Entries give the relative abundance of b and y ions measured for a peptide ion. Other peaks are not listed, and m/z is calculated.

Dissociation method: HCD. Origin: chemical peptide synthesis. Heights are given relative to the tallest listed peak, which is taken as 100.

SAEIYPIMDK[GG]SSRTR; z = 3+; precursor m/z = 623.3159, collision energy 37
159.076	39	b_2
175.119	13	y_1
276.167	4	y_2
288.119	37	b_3
401.203	6	b_4
424.738	30	y_6 2+
482.252	4	y_7 2+
547.772	17	y_8 2+
604.314	10	y_9 2+
652.841	100	y_10 2+
734.372	51	y_11 2+
790.914	18	y_12 2+
848.470	5	y_6
855.436	19	y_13 2+
963.497	3	y_7
1094.537	3	y_8
1304.674	2	y_10

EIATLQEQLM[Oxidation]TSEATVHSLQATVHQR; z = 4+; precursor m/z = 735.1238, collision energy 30
175.119	9	y_1
243.134	27	b_2
314.171	9	b_3
415.219	15	b_4
440.236	18	y_3
539.305	6	y_4
555.289	6	y_15 3+
588.815	33	y_10 2+
588.971	9	y_16 3+
637.983	6	y_17 3+
640.353	21	y_5
656.361	6	b_6
688.873	9	y_12 2+
711.390	24	y_6
724.392	36	y_13 2+
788.913	21	y_14 2+
804.064	6	y_21 3+
832.429	58	y_15 2+
839.448	21	y_7
841.759	15	y_22 3+
882.953	100	y_16 2+
913.463	9	b_8
956.471	85	y_17 2+
1013.013	33	y_18 2+
1039.564	27	y_9
1077.042	18	y_19 2+
1141.563	21	y_20 2+
1176.623	18	y_10

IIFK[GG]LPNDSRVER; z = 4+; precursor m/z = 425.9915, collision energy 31
175.119	10	y_1
227.175	9	b_2
323.685	37	y_5 2+
324.833	4	y_8 3+
381.199	3	y_6 2+
403.230	2	y_3
438.220	7	y_7 2+
443.241	1	y_10 3+
486.746	100	y_8 2+
492.264	14	y_11 3+
543.289	51	y_9 2+
616.382	2	b_4
646.363	2	y_5
664.357	17	y_10 2+
737.892	7	y_11 2+

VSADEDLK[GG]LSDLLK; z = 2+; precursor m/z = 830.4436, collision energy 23
147.113	39	y_1
187.108	12	b_2
260.197	26	y_2
373.172	29	b_4
373.281	16	y_3
488.308	29	y_4
502.214	16	b_5
575.340	67	y_5
617.241	28	b_6
644.361	7	y_10 2+
688.424	83	y_6
700.849	9	b_12 2+
701.875	44	y_11 2+
730.325	24	b_7
737.393	100	y_12 2+
757.391	6	b_13 2+
780.909	87	y_13 2+
930.562	65	y_7
972.463	49	b_8
1043.646	41	y_8
1085.547	42	b_9
1158.673	47	y_9
1172.579	18	b_10
1287.715	32	y_10
1400.690	15	b_12
1402.742	19	y_11
1473.780	13	y_12
1513.774	26	b_13

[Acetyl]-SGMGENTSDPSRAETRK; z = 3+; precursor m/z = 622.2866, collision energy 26
187.071	3	b_2
318.112	13	b_3
375.133	9	b_4
404.262	4	y_3
472.767	38	y_8 2+
504.176	2	b_5
530.281	7	y_9 2+
573.797	12	y_10 2+
624.321	12	y_11 2+
681.342	31	y_12 2+
719.266	2	b_7
745.863	17	y_13 2+
774.374	100	y_14 2+
839.894	4	y_15 2+
868.405	6	y_16 2+

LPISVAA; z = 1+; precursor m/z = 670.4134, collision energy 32
161.092	9	y_2
211.144	100	b_2
260.160	3	y_3
324.228	31	b_3
347.193	5	y_4
411.260	47	b_4
460.277	2	y_5
510.329	23	b_5
557.329	22	y_6
581.366	19	b_6

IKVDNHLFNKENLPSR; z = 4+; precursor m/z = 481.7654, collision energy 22
242.186	5	b_2
354.195	5	b_6 2+
359.204	16	y_3
410.737	5	b_7 2+
490.260	26	y_12 3+
528.602	5	y_13 3+
552.793	21	y_9 2+
561.625	100	y_14 3+
604.323	32	y_15 3+
605.341	5	b_10 2+
609.336	11	y_10 2+

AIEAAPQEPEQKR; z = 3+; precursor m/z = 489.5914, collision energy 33
175.119	6	y_1
185.128	20	b_2
303.214	2	y_2
314.171	4	b_3
329.188	5	y_5 2+
385.208	3	b_4
431.272	4	y_3
457.738	4	y_7 2+
506.265	100	y_8 2+
541.783	17	y_9 2+
560.315	1	y_4
577.302	6	y_10 2+
641.823	13	y_11 2+
657.368	39	y_5
786.410	16	y_6
914.469	6	y_7
1011.522	15	y_8
1082.559	1	y_9

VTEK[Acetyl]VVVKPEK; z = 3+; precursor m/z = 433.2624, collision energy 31
147.113	18	y_1
201.123	20	b_2
276.155	7	y_2
373.208	100	y_3
484.811	37	y_8 2+
500.271	15	b_4
501.303	36	y_4
549.332	14	y_9 2+
599.340	8	b_5
599.856	35	y_10 2+
600.372	60	y_5
699.440	80	y_6
798.508	67	y_7
968.614	25	y_8

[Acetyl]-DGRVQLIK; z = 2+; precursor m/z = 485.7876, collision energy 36
147.113	57	y_1
260.197	19	y_2
299.651	18	b_5 2+
356.193	2	b_6 2+
371.167	8	b_3
373.281	3	y_3
407.269	53	y_7 2+
470.236	15	b_4
501.340	2	y_4
598.294	86	b_5
600.408	2	y_5
711.378	100	b_6
813.531	1	y_7
824.462	23	b_7

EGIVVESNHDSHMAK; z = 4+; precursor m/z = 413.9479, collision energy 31
147.113	56	y_1
187.071	14	b_2
218.150	58	y_2
243.628	4	y_4 2+
287.144	16	y_5 2+
300.155	10	b_3
342.819	5	y_9 3+
344.658	4	y_6 2+
349.190	37	y_3
385.833	2	y_10 3+
399.224	2	b_4
413.187	45	y_7 2+
418.856	10	y_11 3+
470.209	16	y_8 2+
486.249	10	y_4
513.725	81	y_9 2+
573.281	29	y_5
578.246	100	y_10 2+
627.780	54	y_11 2+
677.314	8	y_12 2+
688.308	35	y_6
825.367	20	y_7
939.410	5	y_8
1026.442	8	y_9
1155.485	3	y_10

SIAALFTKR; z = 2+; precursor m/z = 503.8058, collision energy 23
175.119	6	y_1
201.123	43	b_2
272.160	28	b_3
303.214	3	y_2
332.711	2	y_5 2+
343.198	25	b_4
368.229	14	y_6 2+
403.748	98	y_7 2+
456.282	7	b_5
460.290	7	y_8 2+
551.330	47	y_4
603.350	2	b_6
664.414	34	y_5
704.398	1	b_7
735.451	31	y_6
806.488	100	y_7

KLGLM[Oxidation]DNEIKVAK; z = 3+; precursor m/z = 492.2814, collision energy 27
147.113	28	y_1
218.150	24	y_2
223.160	2	y_4 2+
242.186	15	b_2
279.702	21	y_5 2+
280.167	6	b_5 2+
299.208	6	b_3
317.218	25	y_3
337.681	2	b_6 2+
344.224	2	y_6 2+
394.702	4	b_7 2+
401.245	32	y_7 2+
412.292	18	b_4
445.313	32	y_4
458.759	6	y_8 2+
515.766	1	b_9 2+
532.276	19	y_9 2+
558.397	33	y_5
579.813	4	b_10 2+
588.818	9	y_10 2+
617.329	100	y_11 2+
629.347	13	b_11 2+
664.866	22	b_12 2+
673.871	96	y_12 2+
687.440	14	y_6
788.397	9	b_7
801.483	6	y_7
916.510	9	y_8
917.440	16	b_8
1030.524	9	b_9
1063.545	2	y_9

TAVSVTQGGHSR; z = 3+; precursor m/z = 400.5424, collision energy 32
173.092	81	b_2
175.119	15	y_1
200.109	2	y_3 2+
228.619	1	y_4 2+
257.130	2	y_5 2+
262.151	11	y_2
272.160	4	b_3
321.159	6	y_6 2+
359.193	2	b_4
371.683	33	y_7 2+
399.210	7	y_3
421.217	6	y_8 2+
456.231	17	y_4
464.733	14	y_9 2+
513.253	96	y_5
641.311	50	y_6
742.359	100	y_7
841.427	16	y_8
928.460	19	y_9